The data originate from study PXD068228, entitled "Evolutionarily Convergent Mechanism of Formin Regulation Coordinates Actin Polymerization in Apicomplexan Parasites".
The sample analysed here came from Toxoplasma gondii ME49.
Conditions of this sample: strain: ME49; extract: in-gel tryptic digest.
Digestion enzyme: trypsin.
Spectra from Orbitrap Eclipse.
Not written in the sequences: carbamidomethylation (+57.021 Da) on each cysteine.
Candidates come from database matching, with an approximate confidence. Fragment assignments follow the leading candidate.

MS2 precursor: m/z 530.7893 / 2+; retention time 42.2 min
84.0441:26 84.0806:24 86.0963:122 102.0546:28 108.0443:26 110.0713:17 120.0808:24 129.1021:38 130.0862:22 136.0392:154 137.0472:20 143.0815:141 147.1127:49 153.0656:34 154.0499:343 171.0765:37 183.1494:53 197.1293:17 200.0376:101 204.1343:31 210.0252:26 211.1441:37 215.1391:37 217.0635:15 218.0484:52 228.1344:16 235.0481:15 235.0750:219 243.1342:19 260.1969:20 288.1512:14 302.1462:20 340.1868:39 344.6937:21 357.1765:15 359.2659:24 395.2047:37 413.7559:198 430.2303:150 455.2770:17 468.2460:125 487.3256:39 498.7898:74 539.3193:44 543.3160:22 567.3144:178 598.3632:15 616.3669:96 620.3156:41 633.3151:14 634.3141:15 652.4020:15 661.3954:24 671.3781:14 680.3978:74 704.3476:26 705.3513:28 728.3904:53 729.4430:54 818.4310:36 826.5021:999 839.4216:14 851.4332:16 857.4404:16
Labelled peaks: 84.0441 -> imm E-H2O, 84.0806 -> imm K-NH3, 86.0963 -> imm L/I, 102.0546 -> imm E, 129.1021 -> y1-H2O+, 130.0862 -> y1-NH3+, 147.1127 -> y1+, 171.0765 -> b2-CH4SO+, 183.1494 -> int(PI-CO), 211.1441 -> int(PI), 215.1391 -> int(IE-CO), 217.0635 -> b2-H2O+, 228.1344 -> int(QV), 235.0750 -> b2+, 243.1342 -> int(IE), 260.1969 -> y2+, 340.1868 -> int(PIE), 357.1765 -> int(EQV), 359.2659 -> y3+, 413.7559 -> y7++, 468.2460 -> int(PIEQ), 487.3256 -> y4+, 498.7898 -> prec-CH4SO++, 567.3144 -> int(PIEQV), 616.3669 -> y5+, 680.3978 -> int(PIEQVL), 826.5021 -> y7+
ID: SM[Oxidation]PIEQVLK, 0.99
PTMs: oxidation on M2; Molecular formula: C46H81N11O15S; Calculated monoisotopic mass: 1059.5634 Da; Precursor error: +0.6 ppm; Explained intensity: 61%; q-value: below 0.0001; Source protein: Rhoptry neck protein RON8 (RON8, S8F1T4)